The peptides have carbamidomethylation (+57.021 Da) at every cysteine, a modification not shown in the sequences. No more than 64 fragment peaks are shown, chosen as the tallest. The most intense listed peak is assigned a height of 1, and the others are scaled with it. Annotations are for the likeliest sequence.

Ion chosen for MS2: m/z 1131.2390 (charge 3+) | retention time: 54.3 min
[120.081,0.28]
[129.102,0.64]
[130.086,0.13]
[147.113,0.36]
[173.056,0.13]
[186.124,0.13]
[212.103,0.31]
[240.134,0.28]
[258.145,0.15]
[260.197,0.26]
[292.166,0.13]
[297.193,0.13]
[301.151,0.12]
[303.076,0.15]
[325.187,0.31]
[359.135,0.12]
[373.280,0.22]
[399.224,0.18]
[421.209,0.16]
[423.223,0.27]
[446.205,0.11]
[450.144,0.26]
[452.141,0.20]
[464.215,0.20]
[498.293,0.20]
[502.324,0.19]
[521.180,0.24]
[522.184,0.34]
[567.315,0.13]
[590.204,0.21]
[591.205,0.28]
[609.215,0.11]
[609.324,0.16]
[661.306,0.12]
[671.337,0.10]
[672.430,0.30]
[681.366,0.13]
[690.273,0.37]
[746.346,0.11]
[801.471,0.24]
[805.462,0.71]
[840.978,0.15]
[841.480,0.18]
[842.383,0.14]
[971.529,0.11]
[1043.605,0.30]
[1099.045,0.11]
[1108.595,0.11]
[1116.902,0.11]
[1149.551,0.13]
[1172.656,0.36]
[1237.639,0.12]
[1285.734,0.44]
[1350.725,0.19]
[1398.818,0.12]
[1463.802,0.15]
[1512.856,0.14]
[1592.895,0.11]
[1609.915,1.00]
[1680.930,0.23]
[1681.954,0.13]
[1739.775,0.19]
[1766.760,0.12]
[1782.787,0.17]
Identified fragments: y1 (147.113); y2 (260.197); y3 (373.280); y4 (502.324); y6 (672.430); y7 (801.471); y9 (1043.605); y10 (1172.656); y11 (1285.734); y12 (1398.818); y13 (1512.856); y14 (1609.915); y14^2 (805.462); y15^2 (840.978); y18^2 (971.529); b1 (173.056); b2 (301.151); b3 (464.215); b10 (1149.551); b12^2 (661.306); b17 (1782.787); y1-H2O (129.102); y1-NH3 (130.086); y14-NH3 (1592.895); b3-H2O (446.205); b6-H2O (746.346); internal-GK (186.124); internal-PN (212.103); internal-KE-H2O (240.134); internal-KE (258.145); internal-KY (292.166); internal-PNI (325.187); internal-PNILE (567.315); F immonium (120.081); y15^2+i (841.480)
Top candidate: [Carbamyl]-EKYGKDATNVGDEGGFAPNILENKEGLELLK (confidence 0.99)
Formula: C148H235N39O52; Error: +0.2 ppm; Cleavages seen: 19 of 30; From protein: Alpha-enolase (ENO1, P06733); Position in protein: 198-228; Protein's organism: Homo sapiens; Neutral mass: 3390.695 Da; Residues the ladder does not order: G4-V10, G11-D12, G14-F16, N23-K24, G26-L27

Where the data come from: Sample from Homo sapiens. Sample conditions: clinical group: histologically normal; time: adult; material: natural killer cells; extract: basic reversed-phase peptide fractionation; method: basic reversed-phase fractionation, LTQ Orbitrap Elite; fraction: 08. Enzyme: trypsin. The data were collected using HCD fragmentation.